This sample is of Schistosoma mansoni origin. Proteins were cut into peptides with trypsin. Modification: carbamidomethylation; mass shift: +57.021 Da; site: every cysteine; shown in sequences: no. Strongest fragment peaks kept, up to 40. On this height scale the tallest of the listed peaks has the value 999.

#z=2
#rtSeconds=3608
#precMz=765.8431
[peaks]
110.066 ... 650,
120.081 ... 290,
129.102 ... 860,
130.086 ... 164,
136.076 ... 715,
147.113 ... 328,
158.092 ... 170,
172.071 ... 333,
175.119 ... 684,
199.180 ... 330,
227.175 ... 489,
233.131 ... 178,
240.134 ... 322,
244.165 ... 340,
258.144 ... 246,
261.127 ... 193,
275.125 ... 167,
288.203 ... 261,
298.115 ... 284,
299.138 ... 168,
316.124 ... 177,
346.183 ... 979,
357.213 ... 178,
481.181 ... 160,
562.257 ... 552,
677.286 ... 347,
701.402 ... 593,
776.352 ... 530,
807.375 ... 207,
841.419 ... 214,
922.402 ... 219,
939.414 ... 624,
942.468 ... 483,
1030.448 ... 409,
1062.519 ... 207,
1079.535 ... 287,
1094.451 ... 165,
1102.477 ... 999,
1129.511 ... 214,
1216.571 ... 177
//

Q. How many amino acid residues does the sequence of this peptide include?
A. Peptide length = 14 residues.

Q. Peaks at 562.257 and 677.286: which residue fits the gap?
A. The observed gap, 115.029, agrees with the residue mass of aspartate (D), 115.027.

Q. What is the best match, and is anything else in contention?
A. NGSGIYYVDTDGNR
Estimated confidence: 99%

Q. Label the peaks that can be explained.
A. 175.119 is y(1), 346.183 is y(3), 562.257 is y(5), 677.286 is y(6), 776.352 is y(7), 939.414 is y(8), 1102.477 is y(9), 172.071 is b(2), 316.124 is b(4), 158.092 is y(1)-NH3, 298.115 is b(4)-H2O, 240.134 is int(SGI-H2O), 258.144 is int(SGI), 136.076 is Y immonium